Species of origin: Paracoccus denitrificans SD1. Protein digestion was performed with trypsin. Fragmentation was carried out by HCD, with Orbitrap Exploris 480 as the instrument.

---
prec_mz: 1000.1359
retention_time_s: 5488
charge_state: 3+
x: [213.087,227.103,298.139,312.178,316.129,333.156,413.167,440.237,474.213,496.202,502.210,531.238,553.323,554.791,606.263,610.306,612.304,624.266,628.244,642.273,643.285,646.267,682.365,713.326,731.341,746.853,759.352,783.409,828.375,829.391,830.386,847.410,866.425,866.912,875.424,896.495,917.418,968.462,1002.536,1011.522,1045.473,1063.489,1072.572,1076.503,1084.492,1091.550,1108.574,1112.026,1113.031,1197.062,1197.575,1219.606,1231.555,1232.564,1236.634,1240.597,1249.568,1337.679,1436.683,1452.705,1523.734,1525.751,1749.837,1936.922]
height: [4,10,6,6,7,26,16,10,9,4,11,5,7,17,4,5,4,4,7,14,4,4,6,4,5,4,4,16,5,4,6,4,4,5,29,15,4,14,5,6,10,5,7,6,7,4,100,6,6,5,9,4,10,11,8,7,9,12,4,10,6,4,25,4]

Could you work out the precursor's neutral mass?
Neutral mass = 3 × (m/z − 1.00728) = 2997.386 Da.

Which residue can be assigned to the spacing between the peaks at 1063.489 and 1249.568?
It works out to 186.079, which fits tryptophan (W) (residue mass 186.079).

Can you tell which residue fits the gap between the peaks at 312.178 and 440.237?
The gap amounts to 128.059; the matching residue is glutamine (Q) at residue mass 128.059.

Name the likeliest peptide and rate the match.
QGFWSGLASEWPEADTQPDLTEIQHR
Reliability: 99%

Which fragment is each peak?
213.087  int(PD)
227.103  int(PE)
298.139  int(PEA)
312.178  y2
316.129  b3-NH3
333.156  b3
413.167  int(PEAD)
440.237  y3
502.210  b4-NH3
553.323  y4
554.791  y9++
606.263  b5
610.306  y10-NH3++
642.273  int(PEADTQ)
646.267  b6-NH3
682.365  y5
759.352  b7-NH3
783.409  y6
829.391  b8-H2O
830.386  b8-NH3
847.410  b8
866.425  y15-H2O++
866.912  y15-NH3++
875.424  y15++
896.495  y7
917.418  b9-NH3
968.462  y16++
1011.522  y8
1045.473  b10-H2O
1063.489  b10
1076.503  y18++
1091.550  y9-NH3
1108.574  y9
1112.026  y19++
1197.062  y21++
1219.606  y10-NH3
1231.555  b11-H2O
1232.564  b11-H2O iso1
1236.634  y10
1240.597  y22++
1249.568  b11
1337.679  y11
1452.705  y12
1523.734  y13
1749.837  y15